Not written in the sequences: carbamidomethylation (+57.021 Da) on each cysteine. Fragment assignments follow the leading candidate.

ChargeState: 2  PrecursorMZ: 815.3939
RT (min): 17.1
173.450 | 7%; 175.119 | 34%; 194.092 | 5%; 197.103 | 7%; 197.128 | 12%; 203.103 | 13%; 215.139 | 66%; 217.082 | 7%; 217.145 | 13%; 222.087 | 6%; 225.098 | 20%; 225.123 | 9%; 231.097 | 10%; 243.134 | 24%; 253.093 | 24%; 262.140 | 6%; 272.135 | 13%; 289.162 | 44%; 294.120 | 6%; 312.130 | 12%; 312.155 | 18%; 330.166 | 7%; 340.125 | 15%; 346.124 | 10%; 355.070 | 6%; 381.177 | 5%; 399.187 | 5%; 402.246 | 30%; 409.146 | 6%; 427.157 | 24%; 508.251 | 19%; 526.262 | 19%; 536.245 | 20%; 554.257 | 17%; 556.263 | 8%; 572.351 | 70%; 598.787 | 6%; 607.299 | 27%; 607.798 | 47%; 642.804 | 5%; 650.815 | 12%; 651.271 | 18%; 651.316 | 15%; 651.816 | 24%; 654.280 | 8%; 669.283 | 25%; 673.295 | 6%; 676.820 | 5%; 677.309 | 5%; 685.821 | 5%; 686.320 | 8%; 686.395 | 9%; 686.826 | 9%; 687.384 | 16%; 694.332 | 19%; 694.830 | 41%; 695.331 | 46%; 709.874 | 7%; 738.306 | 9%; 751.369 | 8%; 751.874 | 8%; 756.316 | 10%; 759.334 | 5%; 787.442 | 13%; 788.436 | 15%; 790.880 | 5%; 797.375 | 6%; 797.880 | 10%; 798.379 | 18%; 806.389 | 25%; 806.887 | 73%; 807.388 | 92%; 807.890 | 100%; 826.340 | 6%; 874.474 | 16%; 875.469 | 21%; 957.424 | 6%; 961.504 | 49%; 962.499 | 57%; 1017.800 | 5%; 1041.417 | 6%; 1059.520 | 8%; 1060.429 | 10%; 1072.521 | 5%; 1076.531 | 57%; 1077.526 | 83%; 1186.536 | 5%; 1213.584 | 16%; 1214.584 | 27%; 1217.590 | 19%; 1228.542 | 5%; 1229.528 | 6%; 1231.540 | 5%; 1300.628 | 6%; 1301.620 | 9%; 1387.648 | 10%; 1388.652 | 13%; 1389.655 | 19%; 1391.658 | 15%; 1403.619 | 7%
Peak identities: y1 (175.12), y2 (289.16), y3 (402.25), y5 (572.35), y6 (686.40), y7 (787.44), y8 (874.47), y9 (961.50), y10 (1076.53), y11 (1213.58), y11^2+ (607.30), y12 (1300.63), y12^2+ (650.82), y13 (1387.65), y13^2+ (694.33), b2 (243.13), b3 (330.17), b5 (554.26), b6 (669.28), b7 (756.32), b12 (1228.54), y2-NH3 (272.14), y11-NH3^2+ (598.79), y13-NH3^2+ (685.82), b2-H2O (225.12), b3-H2O (312.16), b4-H2O (399.19), b5-H2O (536.25), b6-H2O (651.27), b7-H2O (738.31), b10-NH3 (1041.42), a2 (215.14), a5 (526.26), precursor-H2O^2+ (806.39), precursor-NH3^2+ (806.89), internal SH-CO (197.10), internal SH (225.10), internal HD (253.09), internal SSH-H2O (294.12), internal SSH (312.13), internal SHD (340.13), internal SSHD (427.16), y12^2+ iso1 (651.32), y13-NH3^2+ iso1 (686.32), y13-NH3^2+ iso2 (686.83), precursor-NH3^2+ iso1 (807.39), precursor-NH3^2+ iso2 (807.89), y9 iso1 (962.50), y12 iso1 (1301.62), y13 iso1 (1388.65), y13 iso2 (1389.66)
Top hit: EISSHDSSTNGLINR (confidence 99%)
Modifications: none | Precursor mass error: -1.3 ppm | Matched intensity: 65% | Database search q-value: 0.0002 | Protein: Glucose-6-phosphate isomerase (pgi, P0A6T2) | Taxon: Escherichia coli | Precursor neutral mass: 1628.773 Da | Residues whose order the peaks leave open: E1-I2, G11-L12

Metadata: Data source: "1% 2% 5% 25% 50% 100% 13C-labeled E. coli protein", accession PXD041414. Sample origin: Escherichia coli. E. coli grown in M9 with 12C/13C glucose mixes; TCA-acetone protein extraction, FASP trypsin digestion; UltiMate 3000 nanoLC with Orbitrap Fusion Tribrid, data-dependent acquisition. Sample details: material: cells; medium: M9 minimal medium with glucose; extract: TCA-acetone protein extract, FASP tryptic digest; treatment: 13C-glucose labelling; dose: 5% 13C atom abundance. Digested with trypsin. Note that the data were acquired on Orbitrap Fusion with HCD fragmentation.